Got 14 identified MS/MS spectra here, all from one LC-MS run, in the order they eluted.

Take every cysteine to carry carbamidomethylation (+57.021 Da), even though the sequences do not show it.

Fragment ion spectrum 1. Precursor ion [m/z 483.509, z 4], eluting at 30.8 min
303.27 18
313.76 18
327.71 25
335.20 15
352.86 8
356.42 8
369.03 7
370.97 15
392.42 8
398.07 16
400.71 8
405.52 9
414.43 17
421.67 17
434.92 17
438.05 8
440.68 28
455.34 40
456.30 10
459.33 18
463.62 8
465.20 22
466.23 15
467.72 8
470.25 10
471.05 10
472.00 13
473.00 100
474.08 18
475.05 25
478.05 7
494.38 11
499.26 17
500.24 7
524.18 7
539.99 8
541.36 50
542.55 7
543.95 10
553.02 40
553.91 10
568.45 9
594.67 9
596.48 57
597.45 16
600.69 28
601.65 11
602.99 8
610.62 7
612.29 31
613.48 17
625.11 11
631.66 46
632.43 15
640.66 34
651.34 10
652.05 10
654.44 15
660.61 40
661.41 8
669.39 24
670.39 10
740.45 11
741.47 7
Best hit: KWPSLGASCPSHVHLVR
Assignment confidence: 0.99
Other candidates: none
PTMs: only the fixed ones
Explained intensity: 37%
Bonds covered: 7 of 16
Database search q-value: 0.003
Peak identities: 524.18 (y_4); 473.00 (y_8²⁺); 553.02 (y_9²⁺); 596.48 (y_10²⁺); 631.66 (y_11²⁺); 660.61 (y_12²⁺); 499.26 (b_4); 612.29 (b_5); 669.39 (b_6); 740.45 (b_7); 414.43 (b_8²⁺); 494.38 (b_9²⁺); 651.34 (b_6-H2O or y_12-H2O²⁺); 500.24 (b_4 M+1); 670.39 (b_6 M+1)

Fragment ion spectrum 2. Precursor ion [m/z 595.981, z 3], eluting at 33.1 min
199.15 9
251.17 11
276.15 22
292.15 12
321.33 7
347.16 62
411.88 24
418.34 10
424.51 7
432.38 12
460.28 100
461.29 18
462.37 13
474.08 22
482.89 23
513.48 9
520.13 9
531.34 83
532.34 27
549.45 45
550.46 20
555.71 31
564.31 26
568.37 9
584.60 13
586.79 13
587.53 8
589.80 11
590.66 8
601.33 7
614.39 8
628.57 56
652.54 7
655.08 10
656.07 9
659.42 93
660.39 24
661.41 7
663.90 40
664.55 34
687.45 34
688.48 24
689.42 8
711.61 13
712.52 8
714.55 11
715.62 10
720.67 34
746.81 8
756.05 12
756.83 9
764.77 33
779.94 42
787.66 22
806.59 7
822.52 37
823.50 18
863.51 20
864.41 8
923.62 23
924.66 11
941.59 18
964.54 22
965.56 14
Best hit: LVADHGGNVTYQALATR
Assignment confidence: 0.99
Other candidates: none
PTMs: none
Explained intensity: 61%
Bonds covered: 9 of 16
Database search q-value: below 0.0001
Taxon: Cutibacterium granulosum
Peak identities: 276.15 (y_2); 347.16 (y_3); 460.28 (y_4); 531.34 (y_5); 659.42 (y_6); 822.52 (y_7); 411.88 (y_7²⁺); 923.62 (y_8); 787.66 (y_15²⁺); 863.51 (b_9); 432.38 (b_9²⁺); 964.54 (b_10); 482.89 (b_10²⁺); 564.31 (b_11²⁺); 628.57 (b_12²⁺); 663.90 (b_13²⁺); 720.67 (b_14²⁺); 756.05 (b_15²⁺); 806.59 (b_16²⁺); 655.08 (b_13-H2O²⁺); 711.61 (b_14-H2O²⁺); 461.29 (y_4 M+1); 532.34 (y_5 M+1); 660.39 (y_6 M+1); 823.50 (y_7 M+1); 864.41 (b_9 M+1); 924.66 (y_8 M+1); 965.56 (b_10 M+1)

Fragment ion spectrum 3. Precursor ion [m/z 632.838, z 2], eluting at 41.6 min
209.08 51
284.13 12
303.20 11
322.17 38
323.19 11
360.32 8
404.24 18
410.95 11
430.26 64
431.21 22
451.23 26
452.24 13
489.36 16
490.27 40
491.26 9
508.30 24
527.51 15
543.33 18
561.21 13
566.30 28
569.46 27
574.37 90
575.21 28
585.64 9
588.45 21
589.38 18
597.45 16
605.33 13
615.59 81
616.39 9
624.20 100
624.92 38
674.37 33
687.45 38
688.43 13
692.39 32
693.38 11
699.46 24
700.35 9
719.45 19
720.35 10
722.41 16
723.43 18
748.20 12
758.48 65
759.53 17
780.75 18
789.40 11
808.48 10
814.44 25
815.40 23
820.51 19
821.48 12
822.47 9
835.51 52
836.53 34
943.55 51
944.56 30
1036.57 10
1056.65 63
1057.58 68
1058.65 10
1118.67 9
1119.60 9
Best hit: GATNYAIGLTGAR
Assignment confidence: 0.99
Other candidates: none
PTMs: none
Explained intensity: 29%
Bonds covered: 6 of 12
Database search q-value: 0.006
Taxon: Cutibacterium granulosum
Peak identities: 303.20 (y_3); 404.24 (y_4); 574.37 (y_6); 687.45 (y_7); 758.48 (y_8); 748.20 (b_8); 1118.67 (y_11-H2O); 1119.60 (y_11-NH3); 489.36 (b_5-H2O); 490.27 (b_5-NH3); 561.21 (b_6-NH3); 624.20 (parent-H2O²⁺); 491.26 (b_5-NH3 M+1); 575.21 (y_6 M+1); 688.43 (y_7 M+1); 759.53 (y_8 M+1)

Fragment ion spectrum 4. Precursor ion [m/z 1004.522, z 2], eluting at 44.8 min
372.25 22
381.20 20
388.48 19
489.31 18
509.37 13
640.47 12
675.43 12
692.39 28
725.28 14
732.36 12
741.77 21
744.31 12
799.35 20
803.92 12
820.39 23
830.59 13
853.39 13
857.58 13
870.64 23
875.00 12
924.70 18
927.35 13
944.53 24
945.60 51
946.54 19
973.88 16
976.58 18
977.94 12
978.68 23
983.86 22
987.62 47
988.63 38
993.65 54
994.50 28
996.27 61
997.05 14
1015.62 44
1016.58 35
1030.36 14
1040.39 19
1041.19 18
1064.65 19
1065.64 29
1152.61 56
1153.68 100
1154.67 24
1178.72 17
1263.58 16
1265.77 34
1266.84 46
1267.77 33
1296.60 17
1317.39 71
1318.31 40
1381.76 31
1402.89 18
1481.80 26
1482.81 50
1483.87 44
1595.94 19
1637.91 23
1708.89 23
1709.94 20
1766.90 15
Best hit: ATLQITDLHANVETEAGPK
Assignment confidence: 0.90
Other candidates: none
PTMs: none
Explained intensity: 24%
Bonds covered: 7 of 18
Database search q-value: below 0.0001
Taxon: Cutibacterium granulosum
Peak identities: 372.25 (y_4); 830.59 (y_8); 944.53 (y_9); 1015.62 (y_10); 1152.61 (y_11); 1265.77 (y_12); 1481.80 (y_14); 993.65 (b_9); 1064.65 (b_10); 1178.72 (b_11); 509.37 (b_5-H2O); 976.58 (b_9-NH3); 994.50 (b_9 M+1); 1016.58 (y_10 M+1)

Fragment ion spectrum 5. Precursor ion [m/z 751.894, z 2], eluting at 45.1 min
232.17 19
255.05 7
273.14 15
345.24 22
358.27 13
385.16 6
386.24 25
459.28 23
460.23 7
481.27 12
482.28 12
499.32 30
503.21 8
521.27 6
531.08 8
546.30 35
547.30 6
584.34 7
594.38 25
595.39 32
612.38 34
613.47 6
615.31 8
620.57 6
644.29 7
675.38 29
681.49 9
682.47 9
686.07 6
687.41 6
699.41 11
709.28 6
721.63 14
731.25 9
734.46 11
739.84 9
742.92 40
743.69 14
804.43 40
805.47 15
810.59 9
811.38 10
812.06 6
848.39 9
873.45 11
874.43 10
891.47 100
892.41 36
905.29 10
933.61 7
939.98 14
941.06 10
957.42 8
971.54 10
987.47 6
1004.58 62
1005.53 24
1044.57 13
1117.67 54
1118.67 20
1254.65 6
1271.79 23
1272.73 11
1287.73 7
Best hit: NTGIILSEESNIGR
Assignment confidence: 0.99
Other candidates: none
PTMs: none
Explained intensity: 82%
Bonds covered: 11 of 13
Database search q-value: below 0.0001
Peak identities: 232.17 (y_2); 345.24 (y_3); 459.28 (y_4); 546.30 (y_5); 675.38 (y_6); 804.43 (y_7); 891.47 (y_8); 1004.58 (y_9); 1117.67 (y_10); 1287.73 (y_12); 644.29 (y_12²⁺); 273.14 (b_3); 386.24 (b_4); 499.32 (b_5); 612.38 (b_6); 699.41 (b_7); 957.42 (b_9); 1044.57 (b_10); 1271.79 (b_12); 873.45 (y_8-H2O); 987.47 (y_9-NH3); 686.07 (y_13-H2O²⁺); 255.05 (b_3-H2O); 481.27 (b_5-H2O); 482.28 (b_5-NH3); 594.38 (b_6-H2O); 595.39 (b_6-NH3); 681.49 (b_7-H2O); 682.47 (b_7-NH3); 811.38 (b_8-NH3); 1254.65 (b_12-NH3); 358.27 (a_4); 584.34 (a_6); 742.92 (parent-H2O²⁺); 460.23 (y_4 M+1); 547.30 (y_5 M+1); 613.47 (b_6 M+1); 805.47 (y_7 M+1); 892.41 (y_8 M+1); 1005.53 (y_9 M+1); 1118.67 (y_10 M+1); 1272.73 (b_12 M+1)

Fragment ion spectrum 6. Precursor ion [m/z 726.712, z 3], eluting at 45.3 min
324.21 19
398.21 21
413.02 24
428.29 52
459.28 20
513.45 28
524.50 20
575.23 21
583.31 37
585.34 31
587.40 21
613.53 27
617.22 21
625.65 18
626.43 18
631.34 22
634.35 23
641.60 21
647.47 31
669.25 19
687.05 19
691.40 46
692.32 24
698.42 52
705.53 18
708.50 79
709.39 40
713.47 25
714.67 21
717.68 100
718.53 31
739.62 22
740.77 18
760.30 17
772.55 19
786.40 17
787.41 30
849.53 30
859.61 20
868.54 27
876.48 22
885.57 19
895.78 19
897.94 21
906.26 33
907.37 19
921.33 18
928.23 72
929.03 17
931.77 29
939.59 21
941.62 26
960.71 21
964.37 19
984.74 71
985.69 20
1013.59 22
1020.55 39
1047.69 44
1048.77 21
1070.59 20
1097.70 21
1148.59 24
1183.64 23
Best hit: GVCADALVVGAGPGGSATAAHLAR
Assignment confidence: 0.90
Other candidates: none
PTMs: only the fixed ones
Explained intensity: 12%
Bonds covered: 7 of 23
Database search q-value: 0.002
Taxon: Cutibacterium granulosum
Peak identities: 739.62 (y_7); 583.31 (y_13²⁺); 647.47 (y_15²⁺); 931.77 (y_21²⁺); 786.40 (b_8); 885.57 (b_9); 1013.59 (b_11); 1070.59 (b_12); 641.60 (b_15²⁺)

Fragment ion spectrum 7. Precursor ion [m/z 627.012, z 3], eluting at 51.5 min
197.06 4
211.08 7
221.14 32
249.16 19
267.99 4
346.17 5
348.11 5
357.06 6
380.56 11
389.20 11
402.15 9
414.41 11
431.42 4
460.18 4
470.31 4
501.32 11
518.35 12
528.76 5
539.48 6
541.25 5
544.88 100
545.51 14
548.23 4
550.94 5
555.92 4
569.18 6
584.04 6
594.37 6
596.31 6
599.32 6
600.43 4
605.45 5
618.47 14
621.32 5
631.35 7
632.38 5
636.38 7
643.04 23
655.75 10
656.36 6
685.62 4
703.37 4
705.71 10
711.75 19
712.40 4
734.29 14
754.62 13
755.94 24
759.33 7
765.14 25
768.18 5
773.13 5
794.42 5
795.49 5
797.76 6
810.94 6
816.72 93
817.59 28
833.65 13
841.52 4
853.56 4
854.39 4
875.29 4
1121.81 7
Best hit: LTAQGVDVQFAIHPVAGR
Assignment confidence: 0.90
Other candidates: none
PTMs: none
Explained intensity: 8%
Bonds covered: 5 of 17
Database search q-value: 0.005
Taxon: Cutibacterium granulosum
Peak identities: 402.15 (y_4); 636.38 (y_6); 548.23 (y_10²⁺); 655.75 (y_12²⁺); 414.41 (b_4); 618.47 (y_6-H2O); 197.06 (b_2-H2O)

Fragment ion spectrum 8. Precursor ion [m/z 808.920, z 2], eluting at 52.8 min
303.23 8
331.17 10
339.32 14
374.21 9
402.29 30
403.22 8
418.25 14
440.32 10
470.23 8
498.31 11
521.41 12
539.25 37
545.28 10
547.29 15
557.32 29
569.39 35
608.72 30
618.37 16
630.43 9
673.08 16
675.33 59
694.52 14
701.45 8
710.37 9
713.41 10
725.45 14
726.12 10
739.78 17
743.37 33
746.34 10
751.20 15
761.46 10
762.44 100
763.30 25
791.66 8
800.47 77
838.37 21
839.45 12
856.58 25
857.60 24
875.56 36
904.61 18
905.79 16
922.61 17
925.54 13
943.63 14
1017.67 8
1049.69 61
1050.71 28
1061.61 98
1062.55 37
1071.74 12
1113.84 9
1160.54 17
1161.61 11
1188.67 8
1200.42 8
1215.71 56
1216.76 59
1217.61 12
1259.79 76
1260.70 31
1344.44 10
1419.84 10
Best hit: SWGAPTITNDGVSIAK
Assignment confidence: 0.90
Other candidates: none
PTMs: none
Explained intensity: 15%
Bonds covered: 4 of 15
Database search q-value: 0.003
Taxon: Cutibacterium granulosum
Peak identities: 418.25 (y_4); 904.61 (y_9); 1017.67 (y_10); 1215.71 (y_12); 608.72 (y_12²⁺); 402.29 (b_4); 713.41 (b_7); 557.32 (y_6-NH3); 303.23 (a_3); 374.21 (a_4); 331.17 (b_3 or y_3); 403.22 (b_4 M+1)

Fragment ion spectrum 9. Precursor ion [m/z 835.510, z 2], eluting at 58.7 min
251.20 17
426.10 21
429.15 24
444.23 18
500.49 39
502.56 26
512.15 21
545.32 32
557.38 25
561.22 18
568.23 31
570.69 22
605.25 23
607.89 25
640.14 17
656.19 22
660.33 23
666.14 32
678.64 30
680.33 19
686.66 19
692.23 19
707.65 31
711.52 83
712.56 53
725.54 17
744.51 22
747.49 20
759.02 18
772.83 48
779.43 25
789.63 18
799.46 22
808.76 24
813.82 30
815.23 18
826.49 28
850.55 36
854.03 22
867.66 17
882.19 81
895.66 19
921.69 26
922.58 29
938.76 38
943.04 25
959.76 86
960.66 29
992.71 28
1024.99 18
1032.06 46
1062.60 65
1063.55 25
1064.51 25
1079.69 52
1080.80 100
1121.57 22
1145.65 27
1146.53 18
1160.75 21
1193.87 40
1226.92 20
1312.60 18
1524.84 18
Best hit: VTIFLSAARPGIVIGR
Assignment confidence: 0.90
Other candidates: none
PTMs: none
Explained intensity: 21%
Bonds covered: 5 of 15
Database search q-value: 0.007
Taxon: Cutibacterium granulosum
Peak identities: 444.23 (y_4); 557.38 (y_5); 711.52 (y_7); 867.66 (y_8); 938.76 (y_9); 959.76 (b_9); 1226.92 (b_12); 921.69 (y_9-NH3); 992.71 (y_10-NH3); 826.49 (parent-H2O²⁺); 960.66 (b_9 M+1)

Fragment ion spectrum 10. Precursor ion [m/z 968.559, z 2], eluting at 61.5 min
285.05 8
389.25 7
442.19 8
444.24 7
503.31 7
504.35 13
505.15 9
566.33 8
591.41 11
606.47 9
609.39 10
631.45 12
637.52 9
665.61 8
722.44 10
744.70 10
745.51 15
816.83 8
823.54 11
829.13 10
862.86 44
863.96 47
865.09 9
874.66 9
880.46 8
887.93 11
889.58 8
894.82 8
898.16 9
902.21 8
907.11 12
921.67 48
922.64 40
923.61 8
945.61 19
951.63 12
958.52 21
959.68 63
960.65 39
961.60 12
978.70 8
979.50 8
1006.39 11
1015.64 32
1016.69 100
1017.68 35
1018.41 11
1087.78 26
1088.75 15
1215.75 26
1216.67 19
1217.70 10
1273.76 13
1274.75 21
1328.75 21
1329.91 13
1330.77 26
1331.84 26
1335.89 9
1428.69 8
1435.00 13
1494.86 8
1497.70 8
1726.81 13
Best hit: IVPVTVIQAGPCVVTQVR
Assignment confidence: 0.90
Other candidates: none
PTMs: only the fixed ones
Explained intensity: 23%
Bonds covered: 6 of 17
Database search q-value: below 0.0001
Peak identities: 503.31 (y_4); 958.52 (y_8); 1015.64 (y_9); 862.86 (y_16²⁺); 609.39 (b_6); 722.44 (b_7); 921.67 (b_9); 978.70 (b_10); 591.41 (b_6-H2O); 959.68 (parent-H2O²⁺)

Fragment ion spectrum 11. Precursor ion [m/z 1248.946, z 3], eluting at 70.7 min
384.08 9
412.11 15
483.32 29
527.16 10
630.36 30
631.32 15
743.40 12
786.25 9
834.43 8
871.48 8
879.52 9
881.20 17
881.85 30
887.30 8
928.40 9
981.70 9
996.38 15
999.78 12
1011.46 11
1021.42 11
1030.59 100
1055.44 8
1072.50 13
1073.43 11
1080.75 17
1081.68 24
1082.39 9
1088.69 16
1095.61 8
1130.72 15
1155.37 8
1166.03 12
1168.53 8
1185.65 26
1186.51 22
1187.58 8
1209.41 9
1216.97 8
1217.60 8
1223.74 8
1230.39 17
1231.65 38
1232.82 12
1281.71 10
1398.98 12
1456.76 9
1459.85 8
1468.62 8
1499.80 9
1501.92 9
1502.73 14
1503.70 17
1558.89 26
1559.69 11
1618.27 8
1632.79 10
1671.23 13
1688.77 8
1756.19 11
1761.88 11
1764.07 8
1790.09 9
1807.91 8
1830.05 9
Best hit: (pyro)-QDNAAFLSQNITEAVTPTVPEGYVHVYHQYTIR
Assignment confidence: 0.90
Other candidates: none
PTMs: cyclisation to pyroglutamate on the N-terminus
Explained intensity: 32%
Bonds covered: 11 of 32
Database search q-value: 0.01
Peak identities: 1761.88 (y_14); 981.70 (y_16²⁺); 1080.75 (y_18²⁺); 1166.03 (y_20²⁺); 1230.39 (y_21²⁺); 1501.92 (y_26²⁺); 1088.69 (y_28³⁺); 412.11 (b_4); 483.32 (b_5); 630.36 (b_6); 743.40 (b_7); 1072.50 (b_10); 1185.65 (b_11); 1055.44 (b_10-NH3); 1168.53 (b_11-NH3); 1468.62 (b_14-H2O); 631.32 (b_6 M+1); 1073.43 (b_10 M+1); 1186.51 (b_11 M+1)

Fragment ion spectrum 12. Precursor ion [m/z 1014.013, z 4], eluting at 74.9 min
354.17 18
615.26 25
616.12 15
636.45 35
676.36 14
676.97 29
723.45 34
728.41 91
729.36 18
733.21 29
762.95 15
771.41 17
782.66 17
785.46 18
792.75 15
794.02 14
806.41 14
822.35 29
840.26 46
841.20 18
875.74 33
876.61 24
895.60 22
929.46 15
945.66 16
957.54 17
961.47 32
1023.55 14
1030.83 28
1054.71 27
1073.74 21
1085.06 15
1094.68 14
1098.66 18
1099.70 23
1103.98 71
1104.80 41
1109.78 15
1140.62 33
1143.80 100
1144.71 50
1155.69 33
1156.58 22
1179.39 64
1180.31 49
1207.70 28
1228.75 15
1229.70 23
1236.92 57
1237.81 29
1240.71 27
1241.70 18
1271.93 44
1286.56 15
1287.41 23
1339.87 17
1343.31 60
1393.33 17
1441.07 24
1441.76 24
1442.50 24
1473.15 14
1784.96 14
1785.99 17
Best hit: QLEFNLGFSHPVIVDAPEGITFAVENPTHFSVQGIDK
Assignment confidence: 0.90
Other candidates: none
PTMs: none
Explained intensity: 34%
Bonds covered: 7 of 36
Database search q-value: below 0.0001
Taxon: Cutibacterium granulosum
Peak identities: 1228.75 (y_11); 945.66 (y_17²⁺); 1143.80 (y_21²⁺); 762.95 (y_21³⁺); 1236.92 (y_23²⁺); 1286.56 (y_24²⁺); 1441.07 (y_27²⁺); 1103.98 (y_31³⁺); 354.17 (b_3-NH3); 785.46 (b_7-NH3); 1155.69 (b_10-H2O); 1073.74 (b_20-H2O²⁺); 615.26 (b_5-NH3 or y_11²⁺); 728.41 (b_6-NH3 or y_7-H2O); 1030.83 (y_19²⁺ or y_9); 1179.39 (y_22²⁺ or y_33³⁺)

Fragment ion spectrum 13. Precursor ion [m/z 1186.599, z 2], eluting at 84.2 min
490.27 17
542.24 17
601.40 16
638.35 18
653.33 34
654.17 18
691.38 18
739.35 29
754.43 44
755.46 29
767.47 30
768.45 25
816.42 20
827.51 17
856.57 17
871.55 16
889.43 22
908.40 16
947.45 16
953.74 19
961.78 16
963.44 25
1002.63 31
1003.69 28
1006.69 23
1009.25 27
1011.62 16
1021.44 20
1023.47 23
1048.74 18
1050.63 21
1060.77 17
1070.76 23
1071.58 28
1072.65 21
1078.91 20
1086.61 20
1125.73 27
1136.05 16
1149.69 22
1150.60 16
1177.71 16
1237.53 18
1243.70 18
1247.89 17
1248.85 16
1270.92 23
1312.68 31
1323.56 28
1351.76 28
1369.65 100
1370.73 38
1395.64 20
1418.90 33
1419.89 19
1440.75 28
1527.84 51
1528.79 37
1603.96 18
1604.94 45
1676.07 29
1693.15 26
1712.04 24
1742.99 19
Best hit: IILGTYALSAGYFDAYYGSAQK
Assignment confidence: 0.90
Other candidates: none
PTMs: none
Explained intensity: 33%
Bonds covered: 10 of 21
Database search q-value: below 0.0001
Peak identities: 490.27 (y_5); 653.33 (y_6); 816.42 (y_7); 1002.63 (y_9); 1149.69 (y_10); 1312.68 (y_11); 1369.65 (y_12); 1440.75 (y_13); 1527.84 (y_14); 1712.04 (y_16); 856.57 (y_16²⁺); 1060.77 (b_11); 1351.76 (y_12-H2O); 827.51 (b_8-H2O); 1177.71 (parent-H2O²⁺); 654.17 (y_6 M+1); 1150.60 (y_10 M+1); 1528.79 (y_14 M+1)

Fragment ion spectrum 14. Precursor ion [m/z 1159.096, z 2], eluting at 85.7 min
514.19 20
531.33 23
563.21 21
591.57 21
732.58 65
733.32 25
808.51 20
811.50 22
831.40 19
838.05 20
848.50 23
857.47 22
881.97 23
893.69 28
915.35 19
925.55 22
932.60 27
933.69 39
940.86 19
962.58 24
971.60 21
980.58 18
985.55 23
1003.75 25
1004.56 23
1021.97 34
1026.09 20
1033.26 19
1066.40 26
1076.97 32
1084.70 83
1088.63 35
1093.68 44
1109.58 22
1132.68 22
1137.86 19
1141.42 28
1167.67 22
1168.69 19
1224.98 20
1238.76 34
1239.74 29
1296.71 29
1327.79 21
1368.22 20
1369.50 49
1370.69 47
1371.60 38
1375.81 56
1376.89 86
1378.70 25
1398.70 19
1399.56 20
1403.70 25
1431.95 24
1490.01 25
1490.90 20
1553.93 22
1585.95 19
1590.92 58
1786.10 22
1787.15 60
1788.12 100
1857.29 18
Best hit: VFTSLSEAIMAHDLGELEVGAK
Assignment confidence: 0.90
Other candidates: none
PTMs: none
Explained intensity: 18%
Bonds covered: 8 of 21
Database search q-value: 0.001
Taxon: Cutibacterium granulosum
Peak identities: 915.35 (y_9); 1167.67 (y_11); 1238.76 (y_12); 1369.50 (y_13); 1553.93 (y_15); 985.55 (y_19²⁺); 1109.58 (y_21²⁺); 1021.97 (b_19²⁺); 1132.68 (b_11-H2O); 1168.69 (y_11 M+1); 1239.74 (y_12 M+1); 1370.69 (y_13 M+1)

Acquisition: Origin (species): Cutibacterium granulosum DSM 20700. Digestion was done with trypsin. The fragmentation method was CID, and the measurements were made on Orbitrap Fusion Lumos. Expect fragment mass errors of up to 0.5 m/z.